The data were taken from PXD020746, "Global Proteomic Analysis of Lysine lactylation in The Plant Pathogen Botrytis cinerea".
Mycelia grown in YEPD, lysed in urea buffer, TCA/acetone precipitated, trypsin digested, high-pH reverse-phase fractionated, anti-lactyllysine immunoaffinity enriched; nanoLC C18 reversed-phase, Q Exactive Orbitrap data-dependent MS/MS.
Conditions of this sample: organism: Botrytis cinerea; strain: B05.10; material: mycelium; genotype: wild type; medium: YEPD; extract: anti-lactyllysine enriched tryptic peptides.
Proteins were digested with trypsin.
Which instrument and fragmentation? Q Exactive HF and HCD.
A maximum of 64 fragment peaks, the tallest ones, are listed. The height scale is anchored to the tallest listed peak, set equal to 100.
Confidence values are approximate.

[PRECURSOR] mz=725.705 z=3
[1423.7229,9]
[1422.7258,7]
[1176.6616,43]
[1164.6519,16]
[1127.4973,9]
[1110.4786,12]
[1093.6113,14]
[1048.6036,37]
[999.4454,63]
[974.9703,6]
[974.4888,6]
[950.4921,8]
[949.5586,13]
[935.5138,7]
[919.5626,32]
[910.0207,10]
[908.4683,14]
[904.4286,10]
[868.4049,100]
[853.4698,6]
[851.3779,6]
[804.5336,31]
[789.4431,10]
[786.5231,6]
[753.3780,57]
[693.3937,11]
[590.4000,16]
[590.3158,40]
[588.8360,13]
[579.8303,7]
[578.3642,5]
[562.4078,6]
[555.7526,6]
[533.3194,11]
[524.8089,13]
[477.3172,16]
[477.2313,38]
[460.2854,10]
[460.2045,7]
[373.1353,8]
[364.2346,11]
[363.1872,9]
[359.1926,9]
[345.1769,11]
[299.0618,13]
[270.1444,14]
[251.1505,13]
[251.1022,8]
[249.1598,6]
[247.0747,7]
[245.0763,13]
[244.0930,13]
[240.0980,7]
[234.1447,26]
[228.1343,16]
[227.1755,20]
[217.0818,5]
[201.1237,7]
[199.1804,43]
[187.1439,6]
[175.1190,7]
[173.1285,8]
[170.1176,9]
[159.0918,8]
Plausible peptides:
#1 IILHLK[+86.0368]DEQMDYLNESK: 0.90
Formula: C96H155N23O32S
Calculated monoisotopic mass: 2174.0929 Da
Measured neutral mass: 2174.093 Da
Order not shown by the fragments: L3-H4, S16-K17
Marked peaks: a2 at 199.1804, ES internal at 217.0818, b2 at 227.1755, LN internal at 228.1343, y2 at 234.1447, NE internal at 244.0930, DE internal at 245.0763, MD internal at 247.0747, LH internal at 251.1505, y3-H2O at 345.1769, y3 at 363.1872, ILH internal at 364.2346, DEQ internal at 373.1353, y4-NH3 at 460.2045, b7²⁺ at 460.2854, y4 at 477.2313, b4 at 477.3172, b8²⁺ at 524.8089, a5 at 562.4078, LHLK[+86.0368] internal at 578.3642, b9-H2O²⁺ at 579.8303, b9²⁺ at 588.8360, y5 at 590.3158, b5 at 590.4000, y6 at 753.3780, b6-H2O at 786.5231, b6 at 804.5336, y7-NH3 at 851.3779, y7 at 868.4049, b7 at 919.5626, y15²⁺ at 974.9703, y8 at 999.4454, b8 at 1048.6036, y9-NH3 at 1110.4786, y9 at 1127.4973, b9 at 1176.6616, b11 at 1422.7258, b11+i at 1423.7229